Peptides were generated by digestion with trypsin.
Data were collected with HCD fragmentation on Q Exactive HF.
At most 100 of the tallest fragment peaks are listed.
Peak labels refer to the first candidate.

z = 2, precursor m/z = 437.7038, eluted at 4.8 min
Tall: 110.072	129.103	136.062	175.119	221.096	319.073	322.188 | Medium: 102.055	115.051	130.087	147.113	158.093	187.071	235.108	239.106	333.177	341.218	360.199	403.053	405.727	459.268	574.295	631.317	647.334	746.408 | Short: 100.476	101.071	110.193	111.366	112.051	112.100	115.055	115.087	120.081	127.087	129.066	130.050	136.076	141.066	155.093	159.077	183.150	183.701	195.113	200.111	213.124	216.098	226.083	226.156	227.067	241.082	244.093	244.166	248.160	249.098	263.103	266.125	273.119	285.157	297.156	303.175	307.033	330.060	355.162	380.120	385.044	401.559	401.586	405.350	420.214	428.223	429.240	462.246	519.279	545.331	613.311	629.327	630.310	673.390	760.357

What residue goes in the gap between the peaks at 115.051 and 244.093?
Gap: 129.042 | Match: glutamate (E) | Residue mass: 129.043

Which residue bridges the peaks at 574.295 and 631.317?
The difference is 57.022, which corresponds to glycine (G), residue mass 57.021.

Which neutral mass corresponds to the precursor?
A neutral mass of 873.393 Da follows from (m/z − 1.00728) × 2.

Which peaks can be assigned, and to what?
101.07 is Imm-Q | 102.06 is Imm-E | 115.05 is b2+ | 158.09 is y1-NH3+ | 175.12 is y1+ | 216.10 is a3+ | 226.08 is b3-H2O+ | 244.09 is b3+ | 285.16 is internal VGQ | 303.18 is y2+ | 360.20 is y3+ | 459.27 is y4+ | 574.30 is y5+ | 613.31 is y6-H2O+ | 631.32 is y6+ | 760.36 is y7+

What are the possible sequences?
1) GGEGDVGQR [99%]
Probable co-eluting peptide: KVQSVGEK, charge 2, m/z 437.75; its peaks: 147.11 is y1+ | 333.18 is y3+ | 519.28 is y5+ | 647.33 is y6+ | 746.41 is y7+